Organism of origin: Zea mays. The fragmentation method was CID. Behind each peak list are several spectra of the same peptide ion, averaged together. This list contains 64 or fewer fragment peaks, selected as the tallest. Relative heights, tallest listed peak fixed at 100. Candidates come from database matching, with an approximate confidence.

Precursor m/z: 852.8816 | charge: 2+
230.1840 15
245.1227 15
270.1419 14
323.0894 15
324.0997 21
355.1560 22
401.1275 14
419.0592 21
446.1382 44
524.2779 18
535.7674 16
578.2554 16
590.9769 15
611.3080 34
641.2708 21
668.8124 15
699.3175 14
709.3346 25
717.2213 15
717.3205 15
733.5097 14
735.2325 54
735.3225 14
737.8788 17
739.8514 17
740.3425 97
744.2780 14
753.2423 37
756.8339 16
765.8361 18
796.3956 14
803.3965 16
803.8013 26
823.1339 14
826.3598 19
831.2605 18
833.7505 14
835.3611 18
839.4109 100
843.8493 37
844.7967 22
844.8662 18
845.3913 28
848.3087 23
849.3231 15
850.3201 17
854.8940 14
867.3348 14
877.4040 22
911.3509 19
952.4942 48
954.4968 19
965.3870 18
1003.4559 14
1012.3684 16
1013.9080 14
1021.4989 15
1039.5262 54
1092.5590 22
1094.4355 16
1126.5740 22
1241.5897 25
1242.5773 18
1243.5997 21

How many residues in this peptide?
A total of 16 residues.

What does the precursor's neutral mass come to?
1703.749 Da. Working: subtract the proton mass 1.00728 from the m/z, then multiply by 2.

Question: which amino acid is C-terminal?
The residue is arginine (R).

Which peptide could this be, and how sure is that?
SSDSSN[Deamidated]SSIVESYVSR
Reliability: almost certain

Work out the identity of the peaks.
245.1227 -> y(2)-17, 446.1382 -> b(5)-18, 524.2779 -> y(4), 611.3080 -> y(5), 699.3175 -> y(13)-18^2, 735.2325 -> b(8)-18, 740.3425 -> y(6), 753.2423 -> b(8), 756.8339 -> y(14)-18^2, 765.8361 -> y(14)^2, 839.4109 -> y(7), 843.8493 -> precursor-18^2, 848.3087 -> b(9)-18, 849.3231 -> b(9)-18+i, 952.4942 -> y(8), 965.3870 -> b(10), 1021.4989 -> y(9)-18, 1039.5262 -> y(9), 1094.4355 -> b(11), 1126.5740 -> y(10), 1241.5897 -> y(11), 1242.5773 -> y(11)+i, 1243.5997 -> y(11)+2i

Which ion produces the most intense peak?
m/z 839.4109 = y(7); the last 7 residues (VESYVSR), charge 1+.

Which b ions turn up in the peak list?
b8, b10 and b11.